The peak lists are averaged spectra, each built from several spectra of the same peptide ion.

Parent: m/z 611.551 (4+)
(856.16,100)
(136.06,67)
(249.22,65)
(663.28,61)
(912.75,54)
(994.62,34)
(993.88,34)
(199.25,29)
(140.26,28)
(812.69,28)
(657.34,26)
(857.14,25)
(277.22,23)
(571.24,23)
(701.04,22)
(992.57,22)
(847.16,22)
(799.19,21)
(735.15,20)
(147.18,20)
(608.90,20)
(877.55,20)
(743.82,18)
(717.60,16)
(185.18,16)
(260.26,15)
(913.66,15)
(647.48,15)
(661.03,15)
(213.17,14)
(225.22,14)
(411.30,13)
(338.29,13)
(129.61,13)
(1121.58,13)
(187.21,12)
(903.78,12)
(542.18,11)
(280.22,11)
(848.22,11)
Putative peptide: ETLIYLSHLDHEDTEQQMLK
Est. probability: 99%
Backbone bonds with an ion: 12 of 19
Peak assignments: y1+ = 147.18 | y2+ = 260.26 | y5+ = 647.48 | y7+ = 877.55 | y8+ = 992.57 | y9+ = 1121.58 | y12++ = 743.82 | y13++ = 812.69 | y13+++ = 542.18 | y14++ = 856.16 | y14+++ = 571.24 | y15++ = 912.75 | y15+++ = 608.90 | y16++ = 993.88 | y16+++ = 663.28 | y17+++ = 701.04 | y12-H2O++ = 735.15 | y14-H2O++ = 847.16 | b2-H2O+ = 213.17 | b12-H2O++ = 717.60 | immonium Y = 136.06

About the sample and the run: Origin (species): Zea mays. MS2 fragmentation method: HCD. The fragment scans are low resolution (about ±0.5 m/z).